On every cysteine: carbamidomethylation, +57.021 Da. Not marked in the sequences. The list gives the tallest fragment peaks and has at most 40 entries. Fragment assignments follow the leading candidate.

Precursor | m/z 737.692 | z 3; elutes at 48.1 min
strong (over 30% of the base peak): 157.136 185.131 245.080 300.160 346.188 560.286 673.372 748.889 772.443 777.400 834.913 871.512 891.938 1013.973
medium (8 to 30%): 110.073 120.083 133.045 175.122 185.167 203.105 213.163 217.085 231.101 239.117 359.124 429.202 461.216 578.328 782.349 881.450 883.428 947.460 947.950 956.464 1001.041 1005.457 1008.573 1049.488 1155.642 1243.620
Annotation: 777.400 y14(2+); 772.443 y7; 157.136 a2; 185.131 b2; 673.372 y6; 346.188 y3; 300.160 b3; 834.913 y15(2+); 1013.973 y18(2+); 871.512 y8; 748.889 y13(2+); 891.938 y16(2+); 560.286 y5; 245.080 int. DE; 461.216 y4; 1008.573 y9; 1049.488 y19(2+); 185.167 int. VI-CO; 578.328 y10(2+); 1005.457 y18-NH3(2+); 217.085 int. DE-CO; 110.073 immonium H; 1155.642 y10; 883.428 y16-NH3(2+); 947.950 y17-NH3(2+); 956.464 y17(2+); 175.122 y1; 359.124 int. DEN; 213.163 int. VI; 429.202 b4; 120.083 immonium F; 947.460 y17-H2O(2+)
Proposed sequence: LADENDGPEDFHVVIVDNGR
Est. probability: 99%
Chemical formula: C94H143N27O35 | Monoisotopic mass: 2210.0240 Da | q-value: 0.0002 | Precursor neutral mass: 2210.054 Da

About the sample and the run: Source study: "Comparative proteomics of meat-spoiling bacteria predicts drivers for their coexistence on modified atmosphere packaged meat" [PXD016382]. Proteins were subjected to digestion with trypsin. Fragmentation: HCD; instrument: Q Exactive HF-X.